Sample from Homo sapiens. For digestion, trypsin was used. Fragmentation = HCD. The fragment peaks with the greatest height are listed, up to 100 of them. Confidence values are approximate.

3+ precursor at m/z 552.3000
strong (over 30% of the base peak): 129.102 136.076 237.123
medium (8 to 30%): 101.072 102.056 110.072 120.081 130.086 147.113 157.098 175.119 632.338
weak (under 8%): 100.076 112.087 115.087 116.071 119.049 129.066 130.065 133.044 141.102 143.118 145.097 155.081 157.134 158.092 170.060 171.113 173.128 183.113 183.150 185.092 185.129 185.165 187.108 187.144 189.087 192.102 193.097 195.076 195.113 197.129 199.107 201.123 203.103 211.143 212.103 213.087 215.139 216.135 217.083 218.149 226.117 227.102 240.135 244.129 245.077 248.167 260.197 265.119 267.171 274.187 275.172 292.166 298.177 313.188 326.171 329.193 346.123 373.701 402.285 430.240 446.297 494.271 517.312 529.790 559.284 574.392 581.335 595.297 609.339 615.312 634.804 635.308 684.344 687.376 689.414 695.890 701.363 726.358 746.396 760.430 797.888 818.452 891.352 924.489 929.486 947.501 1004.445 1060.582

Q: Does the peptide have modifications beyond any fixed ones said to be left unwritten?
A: No reportable modification.

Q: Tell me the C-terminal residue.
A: Lysine, K.

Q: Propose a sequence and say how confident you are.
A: TYKTTIEEDKSVLK (99%)

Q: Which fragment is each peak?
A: 102.056 [E immonium], 129.102 [y1-H2O], 130.086 [y1-NH3], 136.076 [Y immonium], 147.113 [y1], 215.139 [y4-NH3++], 237.123 [a2], 260.197 [y2], 265.119 [b2], 446.297 [y4], 574.392 [y5], 595.297 [b5], 687.376 [y12-NH3++], 689.414 [y6], 695.890 [y12++], 818.452 [y7], 929.486 [y8-H2O], 947.501 [y8], 1060.582 [y9]

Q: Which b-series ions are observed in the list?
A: b2 and b5.

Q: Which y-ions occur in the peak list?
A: y1, y2, y4, y5, y6, y7, y8, y9 and y12.

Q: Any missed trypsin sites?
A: Yes: after K3 and K10 (2 in all).